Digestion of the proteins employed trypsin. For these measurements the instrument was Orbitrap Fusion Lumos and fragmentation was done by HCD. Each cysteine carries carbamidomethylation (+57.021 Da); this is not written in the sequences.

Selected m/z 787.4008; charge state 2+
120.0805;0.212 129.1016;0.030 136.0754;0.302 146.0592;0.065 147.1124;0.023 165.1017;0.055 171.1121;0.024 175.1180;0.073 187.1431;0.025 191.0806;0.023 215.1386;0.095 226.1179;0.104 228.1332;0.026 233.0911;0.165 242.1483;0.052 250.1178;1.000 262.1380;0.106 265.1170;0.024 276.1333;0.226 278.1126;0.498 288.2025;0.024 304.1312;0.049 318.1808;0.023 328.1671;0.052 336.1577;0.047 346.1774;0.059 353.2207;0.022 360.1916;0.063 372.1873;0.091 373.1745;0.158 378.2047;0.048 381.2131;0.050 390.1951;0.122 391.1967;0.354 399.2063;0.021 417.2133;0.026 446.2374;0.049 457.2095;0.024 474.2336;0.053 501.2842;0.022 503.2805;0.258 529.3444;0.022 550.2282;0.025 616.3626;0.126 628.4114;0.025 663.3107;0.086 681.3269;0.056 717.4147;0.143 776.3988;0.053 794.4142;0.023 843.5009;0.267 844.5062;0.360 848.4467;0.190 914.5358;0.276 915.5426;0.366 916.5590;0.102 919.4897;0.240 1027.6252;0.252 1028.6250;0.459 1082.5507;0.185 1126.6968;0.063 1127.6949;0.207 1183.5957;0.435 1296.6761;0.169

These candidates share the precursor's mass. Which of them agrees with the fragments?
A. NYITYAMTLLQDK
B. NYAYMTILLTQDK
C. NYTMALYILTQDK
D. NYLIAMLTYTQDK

Answer: A (NYITYAMTLLQDK).

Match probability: 0.99
Marked peaks:
mz,ion
250.1178,a2
278.1126,b2
1183.5957,y10
391.1967,b3
136.0754,imm Y
503.2805,y4
919.4897,y8
848.4467,y7
1082.5507,y9
1296.6761,y11
373.1745,y3-17
717.4147,y6
616.3626,y5
390.1951,y3
262.1380,y2
215.1386,internal-IT
372.1873,y3-18
346.1774,internal-MTL
474.2336,b4-18
328.1671,internal-MTL-18
242.1483,internal-LQ
304.1312,internal-AMT
129.1016,y1-18
417.2133,internal-AMTL
187.1431,internal-IT-28
265.1170,internal-TY
147.1124,y1